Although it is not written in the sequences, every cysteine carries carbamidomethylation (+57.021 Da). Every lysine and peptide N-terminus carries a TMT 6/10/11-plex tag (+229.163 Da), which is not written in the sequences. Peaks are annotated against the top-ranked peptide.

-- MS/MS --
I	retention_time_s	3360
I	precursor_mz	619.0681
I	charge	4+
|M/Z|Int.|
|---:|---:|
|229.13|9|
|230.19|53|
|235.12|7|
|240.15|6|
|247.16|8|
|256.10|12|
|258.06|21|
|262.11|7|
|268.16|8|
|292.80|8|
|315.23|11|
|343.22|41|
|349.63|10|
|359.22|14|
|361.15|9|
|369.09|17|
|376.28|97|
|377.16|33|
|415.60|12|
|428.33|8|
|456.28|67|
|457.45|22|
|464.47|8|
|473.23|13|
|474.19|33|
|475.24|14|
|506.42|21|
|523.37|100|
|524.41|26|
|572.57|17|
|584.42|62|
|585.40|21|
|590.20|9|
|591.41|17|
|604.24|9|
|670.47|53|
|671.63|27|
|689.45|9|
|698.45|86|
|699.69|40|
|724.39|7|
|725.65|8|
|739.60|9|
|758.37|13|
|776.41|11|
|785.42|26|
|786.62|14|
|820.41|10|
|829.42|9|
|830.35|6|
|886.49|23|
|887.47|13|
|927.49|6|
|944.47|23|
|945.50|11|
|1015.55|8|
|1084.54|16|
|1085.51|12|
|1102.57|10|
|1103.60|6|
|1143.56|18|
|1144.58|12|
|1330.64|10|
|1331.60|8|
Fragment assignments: 376.28 [y1 +K]; 523.37 [y2 +F]; 262.11 [y2^2]; 670.47 [y3 +F]; 785.42 [y4 +D]; 886.49 [y5 +T]; 1143.56 [y7 +PC]; 572.57 [y7^2]; 343.22 [b1 +L]; 456.28 [b2 +I]; 584.42 [b3 +Q]; 292.80 [b3^2]; 698.45 [b4 +N]; 829.42 [b5 +M]; 944.47 [b6 +D]; 1015.55 [b7 +A]; 1102.57 [b8 +S]; 1330.64 [b10 +VE]; 359.22 [y1-NH3]; 927.49 [b6-NH3]; 1084.54 [b8-H2O]; 315.23 [a1]; 428.33 [a2]; 377.16 [y1 13C]; 457.45 [b2 13C]; 524.41 [y2 13C]; 585.40 [b3 13C]; 671.63 [y3 13C]; 830.35 [b5 13C]; 887.47 [y5 13C]; 1085.51 [b8-H2O 13C]; 1103.60 [b8 13C]; 1144.58 [y7 13C]; 1331.60 [b10 13C]
Sequence: LIQNMDASVEPCTDFFK
P(correct): 99%
Formula: C104[13C]8H175N23[15N]2O33S2
Theoretical neutral mass: 2472.2435 Da
Precursor mass error: -0.1 ppm
Species: Mus musculus
Neutral mass: 2472.243 Da

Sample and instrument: Source organism: Mus musculus. The digestion used trypsin. Instrument = Orbitrap Eclipse. Fragments were measured at unit resolution, so match them within 0.5 m/z.